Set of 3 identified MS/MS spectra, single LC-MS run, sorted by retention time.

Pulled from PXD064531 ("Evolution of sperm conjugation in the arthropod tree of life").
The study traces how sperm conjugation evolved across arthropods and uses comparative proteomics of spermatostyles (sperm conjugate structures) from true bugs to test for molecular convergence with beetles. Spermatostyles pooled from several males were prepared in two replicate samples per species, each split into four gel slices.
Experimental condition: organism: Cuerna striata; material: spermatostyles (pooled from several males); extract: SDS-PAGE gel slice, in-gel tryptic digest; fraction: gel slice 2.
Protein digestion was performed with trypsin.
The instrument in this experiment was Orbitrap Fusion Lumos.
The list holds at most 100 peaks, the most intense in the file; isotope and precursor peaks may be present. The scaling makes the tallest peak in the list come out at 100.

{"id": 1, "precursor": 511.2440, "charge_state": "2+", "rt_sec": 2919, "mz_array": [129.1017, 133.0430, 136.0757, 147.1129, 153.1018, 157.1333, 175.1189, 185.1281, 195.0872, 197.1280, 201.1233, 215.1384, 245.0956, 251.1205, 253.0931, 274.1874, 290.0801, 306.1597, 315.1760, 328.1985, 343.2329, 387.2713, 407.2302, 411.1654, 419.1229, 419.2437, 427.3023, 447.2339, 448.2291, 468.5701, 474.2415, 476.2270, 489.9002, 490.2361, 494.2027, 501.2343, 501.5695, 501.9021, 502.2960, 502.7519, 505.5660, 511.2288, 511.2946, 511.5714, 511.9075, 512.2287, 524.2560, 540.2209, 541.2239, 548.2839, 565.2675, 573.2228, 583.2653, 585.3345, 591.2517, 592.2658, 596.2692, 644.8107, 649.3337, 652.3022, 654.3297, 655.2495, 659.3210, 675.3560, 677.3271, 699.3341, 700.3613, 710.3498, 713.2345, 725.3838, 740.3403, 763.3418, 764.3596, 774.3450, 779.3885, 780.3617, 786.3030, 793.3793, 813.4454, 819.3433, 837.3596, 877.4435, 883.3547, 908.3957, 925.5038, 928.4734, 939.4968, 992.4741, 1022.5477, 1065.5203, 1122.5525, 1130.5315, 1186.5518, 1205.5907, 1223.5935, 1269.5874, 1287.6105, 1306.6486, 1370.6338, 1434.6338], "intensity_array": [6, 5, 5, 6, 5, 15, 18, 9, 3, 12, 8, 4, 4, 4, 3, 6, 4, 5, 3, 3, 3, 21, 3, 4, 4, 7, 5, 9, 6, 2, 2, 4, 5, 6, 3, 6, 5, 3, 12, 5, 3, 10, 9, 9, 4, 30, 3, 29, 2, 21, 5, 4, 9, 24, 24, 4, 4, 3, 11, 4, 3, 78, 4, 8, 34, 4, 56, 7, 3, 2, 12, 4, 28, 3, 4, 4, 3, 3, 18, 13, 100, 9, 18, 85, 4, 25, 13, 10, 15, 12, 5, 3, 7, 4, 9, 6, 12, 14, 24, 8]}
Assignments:
* 837.3596 = y6
* 908.3957 = y7
* 677.3271 = y5
* 548.2839 = y4
* 175.1189 = y1
* 157.1333 = a2
* 819.3433 = y6-H2O
* 185.1281 = b2
* 419.2437 = y3
* 306.1597 = y2
* 133.0430 = imm C(cam)
* 659.3210 = y5-H2O
* 419.1229 = int(C[Carbamidomethyl]EE)
Shortlist:
1. IAC[Carbamidomethyl]EEIMR (almost certain, 99%)
Modified residues: carbamidomethylation on C3
Chemical formula: C41H72N12O14S2
Explained intensity: 28%
Cleavages seen: 7 of 7

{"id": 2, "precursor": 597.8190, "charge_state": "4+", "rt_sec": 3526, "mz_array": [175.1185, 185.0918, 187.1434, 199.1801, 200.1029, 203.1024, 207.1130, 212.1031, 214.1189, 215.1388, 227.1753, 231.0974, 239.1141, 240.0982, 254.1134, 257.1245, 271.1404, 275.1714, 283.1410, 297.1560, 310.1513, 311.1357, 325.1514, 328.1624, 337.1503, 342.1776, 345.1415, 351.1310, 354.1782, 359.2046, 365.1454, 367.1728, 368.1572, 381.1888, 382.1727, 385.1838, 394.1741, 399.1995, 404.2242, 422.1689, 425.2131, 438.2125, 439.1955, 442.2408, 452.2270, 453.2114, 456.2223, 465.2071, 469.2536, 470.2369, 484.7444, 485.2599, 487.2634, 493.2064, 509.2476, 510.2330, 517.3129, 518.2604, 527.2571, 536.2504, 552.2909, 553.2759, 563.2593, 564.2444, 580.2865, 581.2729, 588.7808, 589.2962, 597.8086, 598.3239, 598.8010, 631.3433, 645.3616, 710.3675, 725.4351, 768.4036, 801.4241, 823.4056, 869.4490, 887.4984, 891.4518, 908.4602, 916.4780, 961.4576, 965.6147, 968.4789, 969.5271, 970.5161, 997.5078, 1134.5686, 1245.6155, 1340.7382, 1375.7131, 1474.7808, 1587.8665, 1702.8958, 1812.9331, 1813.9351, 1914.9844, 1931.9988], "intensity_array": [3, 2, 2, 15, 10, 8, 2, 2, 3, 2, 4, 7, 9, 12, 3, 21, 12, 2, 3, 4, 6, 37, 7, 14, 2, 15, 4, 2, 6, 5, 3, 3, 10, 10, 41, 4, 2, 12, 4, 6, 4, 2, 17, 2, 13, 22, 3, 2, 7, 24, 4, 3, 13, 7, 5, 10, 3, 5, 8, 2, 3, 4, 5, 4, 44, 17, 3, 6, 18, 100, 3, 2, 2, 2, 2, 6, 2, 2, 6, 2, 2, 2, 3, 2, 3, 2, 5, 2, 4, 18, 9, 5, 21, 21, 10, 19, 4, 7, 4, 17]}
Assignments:
* 1375.7131 = y11
* 1474.7808 = y12
* 1702.8958 = y14
* 1134.5686 = y9
* 1931.9988 = y16
* 199.1801 = a2
* 1587.8665 = y13
* 1813.9351 = y15-NH3
* 768.4036 = y6
* 869.4490 = y7
* 518.2604 = y4
* 227.1753 = b2
* 997.5078 = y8
* 345.1415 = int(TQD)
* 1914.9844 = y16-NH3
* 1812.9331 = y15-H2O
* 367.1728 = int(HQT)
* 275.1714 = y2
* 631.3433 = y5
Shortlist:
1. IITETQDIVLQHQTHINEQK (almost certain, 99%)
Modified residues: none
Chemical formula: C103H170N30O35
Explained intensity: 20%
Cleavages seen: 13 of 19

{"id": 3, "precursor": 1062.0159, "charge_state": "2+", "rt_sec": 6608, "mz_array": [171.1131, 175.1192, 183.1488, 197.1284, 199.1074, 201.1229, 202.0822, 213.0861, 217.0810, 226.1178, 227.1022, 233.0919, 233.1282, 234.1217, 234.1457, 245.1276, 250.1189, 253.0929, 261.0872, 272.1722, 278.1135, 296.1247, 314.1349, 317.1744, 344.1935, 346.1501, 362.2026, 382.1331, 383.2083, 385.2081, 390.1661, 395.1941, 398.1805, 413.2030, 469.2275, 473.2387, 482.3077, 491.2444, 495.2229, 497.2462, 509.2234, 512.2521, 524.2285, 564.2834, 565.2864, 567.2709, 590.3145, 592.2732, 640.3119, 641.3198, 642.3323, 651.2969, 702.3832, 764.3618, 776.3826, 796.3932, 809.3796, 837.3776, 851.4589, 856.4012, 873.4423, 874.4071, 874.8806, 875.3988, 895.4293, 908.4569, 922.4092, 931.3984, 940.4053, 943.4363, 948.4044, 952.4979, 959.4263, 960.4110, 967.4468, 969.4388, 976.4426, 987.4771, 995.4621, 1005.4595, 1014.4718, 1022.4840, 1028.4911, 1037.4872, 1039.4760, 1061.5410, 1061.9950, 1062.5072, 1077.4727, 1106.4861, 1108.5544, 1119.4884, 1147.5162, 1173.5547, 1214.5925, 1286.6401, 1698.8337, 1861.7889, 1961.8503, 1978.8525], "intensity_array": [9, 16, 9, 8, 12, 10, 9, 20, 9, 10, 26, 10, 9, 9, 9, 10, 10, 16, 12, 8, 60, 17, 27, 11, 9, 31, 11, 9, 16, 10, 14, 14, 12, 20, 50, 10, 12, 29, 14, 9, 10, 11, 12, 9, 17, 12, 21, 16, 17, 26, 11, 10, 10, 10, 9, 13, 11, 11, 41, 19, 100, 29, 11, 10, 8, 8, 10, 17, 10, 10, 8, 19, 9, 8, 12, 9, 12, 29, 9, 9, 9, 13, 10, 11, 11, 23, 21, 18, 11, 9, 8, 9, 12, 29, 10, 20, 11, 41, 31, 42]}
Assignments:
* 873.4423 = y7
* 278.1135 = b2
* 491.2444 = y4
* 1173.5547 = y9
* 987.4771 = y8
* 314.1349 = int(PDT)
* 590.3145 = y5
* 1286.6401 = y10
* 413.2030 = int(PDTV)
* 856.4012 = y7-NH3
* 296.1247 = int(PDT-H2O)
* 383.2083 = int(PWV)
* 261.0872 = b2-NH3
* 398.1805 = int(WNP)
* 809.3796 = a7
* 1698.8337 = y14
* 512.2521 = int(PWVE)
* 837.3776 = b7
* 362.2026 = y3
* 250.1189 = a2
* 473.2387 = y4-H2O
* 234.1457 = y2
* 776.3826 = y6
* 344.1935 = y3-H2O
* 497.2462 = int(NPWV)
* 1119.4884 = b9-NH3
Shortlist:
1. YNFPDTVIWNPWVEQSK (almost certain, 99%)
Modified residues: none
Chemical formula: C101H139N23O28
Explained intensity: 33%
Cleavages seen: 11 of 16